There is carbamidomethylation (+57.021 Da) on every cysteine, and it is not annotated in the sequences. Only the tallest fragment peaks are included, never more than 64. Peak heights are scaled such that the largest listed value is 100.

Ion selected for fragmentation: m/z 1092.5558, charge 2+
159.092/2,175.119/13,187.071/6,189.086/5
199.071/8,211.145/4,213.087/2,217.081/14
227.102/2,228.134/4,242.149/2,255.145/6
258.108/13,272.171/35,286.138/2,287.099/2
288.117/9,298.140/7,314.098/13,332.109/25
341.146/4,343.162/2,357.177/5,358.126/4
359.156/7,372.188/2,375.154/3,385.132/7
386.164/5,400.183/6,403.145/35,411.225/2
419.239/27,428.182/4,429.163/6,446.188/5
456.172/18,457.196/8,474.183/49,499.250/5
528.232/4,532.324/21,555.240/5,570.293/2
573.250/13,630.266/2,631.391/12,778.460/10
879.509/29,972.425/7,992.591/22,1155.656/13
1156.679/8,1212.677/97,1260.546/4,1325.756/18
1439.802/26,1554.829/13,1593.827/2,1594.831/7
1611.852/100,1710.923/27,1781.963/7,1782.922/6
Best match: DTDAAVGDNIGYITFVLFPR
Confidence: confident
Formula: C100H150N24O31 | Calculated mass: 2183.0899 Da | Error: +3.3 ppm | Matched intensity: 90% | Source protein: Actin-related protein 2/3 complex subunit 2 (ARPC2, O15144) | Taxon: Homo sapiens
Annotation: y14 at 1611.852, y10 at 1212.677, b5 at 474.183, b4 at 403.145, y2 at 272.171, y7 at 879.509, y15 at 1710.923, y3 at 419.239, y12 at 1439.802, b3 at 332.109, y8 at 992.591, y4 at 532.324, b5-H2O at 456.172, y11 at 1325.756, b2 at 217.081, y13 at 1554.829, y9 at 1155.656, b6 at 573.250, int DAA at 258.108, b3-H2O at 314.098, y1 at 175.119, y5 at 631.391, y6 at 778.460, int TDA at 288.117, b2-H2O at 199.071, int TDAA at 359.156, b10 at 972.425, y16 at 1781.963, b4-H2O at 385.132, y14-NH3 at 1594.831, int DA at 187.071, y2-NH3 at 255.145, int GDNI at 400.183, int VGDN at 386.164, int DAAV at 357.177, a5 at 446.188, a2 at 189.086, b6-H2O at 555.240, int NI at 228.134, a4 at 375.154, int GDN at 287.099, int AAV at 242.149, b7 at 630.266, y14-H2O at 1593.827, int DNI at 343.162

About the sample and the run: Sample origin: Homo sapiens. Recorded for this sample: material: primary meningeal cells; extract: tryptic digest, total proteome. Digestion enzyme: trypsin. These spectra were measured on Q Exactive HF.